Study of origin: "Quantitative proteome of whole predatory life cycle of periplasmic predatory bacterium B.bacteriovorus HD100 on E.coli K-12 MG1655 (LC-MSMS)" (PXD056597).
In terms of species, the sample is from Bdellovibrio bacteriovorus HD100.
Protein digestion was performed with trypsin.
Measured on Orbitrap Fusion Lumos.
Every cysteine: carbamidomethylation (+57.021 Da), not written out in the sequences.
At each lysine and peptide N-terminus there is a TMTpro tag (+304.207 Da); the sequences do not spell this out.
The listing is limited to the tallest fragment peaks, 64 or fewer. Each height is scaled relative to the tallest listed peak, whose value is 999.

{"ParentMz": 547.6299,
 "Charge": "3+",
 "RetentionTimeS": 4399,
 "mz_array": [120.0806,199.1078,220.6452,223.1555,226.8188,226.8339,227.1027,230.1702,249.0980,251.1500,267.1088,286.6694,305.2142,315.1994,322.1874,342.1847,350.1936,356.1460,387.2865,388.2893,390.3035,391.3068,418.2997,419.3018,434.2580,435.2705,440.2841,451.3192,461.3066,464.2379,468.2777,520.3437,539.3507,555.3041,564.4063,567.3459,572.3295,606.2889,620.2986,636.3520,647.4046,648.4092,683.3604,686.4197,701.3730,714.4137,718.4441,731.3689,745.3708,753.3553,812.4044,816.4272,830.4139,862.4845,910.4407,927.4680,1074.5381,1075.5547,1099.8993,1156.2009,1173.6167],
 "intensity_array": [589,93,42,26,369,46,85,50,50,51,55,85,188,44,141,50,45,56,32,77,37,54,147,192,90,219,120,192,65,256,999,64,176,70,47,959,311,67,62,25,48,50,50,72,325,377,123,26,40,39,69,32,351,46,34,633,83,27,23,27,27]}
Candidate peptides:
* YVFPEEHLFR | 99%
Elemental formula: C73[13C]7H114N16[15N]2O19; Theoretical neutral mass: 1639.8683 Da; Precursor mass error: -0.3 ppm; Bonds covered: 8 of 9; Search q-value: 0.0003; Protein: Putative transporter (Bd0489, Q6MQH8); Order taken from the database: F9-R10
Marked peaks: 322.1874 [y2], 435.2705 [y3], 572.3295 [y4], 286.6694 [y4^2], 701.3730 [y5], 830.4139 [y6], 927.4680 [y7], 464.2379 [y7^2], 1074.5381 [y8], 468.2777 [b1], 567.3459 [b2], 714.4137 [b3], 555.3041 [y4-17], 683.3604 [y5-18], 342.1847 [y5-18^2], 812.4044 [y6-18], 910.4407 [y7-17], 440.2841 [a1], 539.3507 [a2], 686.4197 [a3], 199.1078 [internal-PE-28], 223.1555 [internal-HL-28], 227.1027 [internal-PE], 249.0980 [internal-EH-18], 251.1500 [internal-HL], 267.1088 [internal-EH], 356.1460 [internal-PEE], 606.2889 [internal-PEEHL], 753.3553 [internal-PEEHLF], 120.0806 [F immonium], 305.2142 [whole tag]